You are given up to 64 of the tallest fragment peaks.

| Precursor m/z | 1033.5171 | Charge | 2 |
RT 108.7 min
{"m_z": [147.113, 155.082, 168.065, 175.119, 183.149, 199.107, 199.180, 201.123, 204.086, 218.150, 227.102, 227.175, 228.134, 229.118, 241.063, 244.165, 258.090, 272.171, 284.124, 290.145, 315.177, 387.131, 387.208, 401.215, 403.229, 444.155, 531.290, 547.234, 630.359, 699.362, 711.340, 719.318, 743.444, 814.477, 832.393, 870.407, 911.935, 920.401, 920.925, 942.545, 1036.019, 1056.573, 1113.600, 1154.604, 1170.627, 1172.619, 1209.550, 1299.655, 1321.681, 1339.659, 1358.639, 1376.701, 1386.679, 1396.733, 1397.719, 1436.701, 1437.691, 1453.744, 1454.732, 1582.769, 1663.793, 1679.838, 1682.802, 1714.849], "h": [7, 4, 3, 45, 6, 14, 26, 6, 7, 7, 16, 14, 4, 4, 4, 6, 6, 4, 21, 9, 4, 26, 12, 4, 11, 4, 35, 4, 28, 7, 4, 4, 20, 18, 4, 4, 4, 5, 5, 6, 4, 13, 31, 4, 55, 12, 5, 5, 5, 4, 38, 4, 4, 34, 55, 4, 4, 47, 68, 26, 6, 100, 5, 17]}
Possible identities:
- LIC[Carbamidomethyl]PEGPEGGNQALVQIDR, high
Modifications: carbamidomethylation on C3
Molecular formula: C87H144N26O30S
Precursor mass error: -3.2 ppm
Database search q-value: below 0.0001
Measured neutral mass: 2065.020 Da
Stretches of unproven order: none
Fragment ions:
- GP internal, 155.082
- y1, 175.119
- PE-CO internal, 199.107
- a2, 199.180
- ID-CO internal, 201.123
- PE internal, 227.102
- b2, 227.175
- VQ internal, 228.134
- ID internal, 229.118
- C[Carbamidomethyl]P internal, 258.090
- PEG internal, 284.124
- y2, 290.145
- C[Carbamidomethyl]PE internal, 387.131
- b3, 387.208
- y3, 403.229
- C[Carbamidomethyl]PEG internal, 444.155
- y4, 531.290
- y5, 630.359
- y6, 743.444
- y7, 814.477
- y17-NH3++, 911.935
- y8, 942.545
- y9, 1056.573
- y10, 1113.600
- y11, 1170.627
- y12, 1299.655
- y13, 1396.733
- b14, 1436.701
- y14, 1453.744
- y15, 1582.769
- b16, 1663.793
- y16, 1679.838

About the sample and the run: The sample was sourced from Schistosoma mansoni. The sample: material: male posterior third (back end); time: adult, 45 days after mouse infection; sex: male. Digestion: trypsin.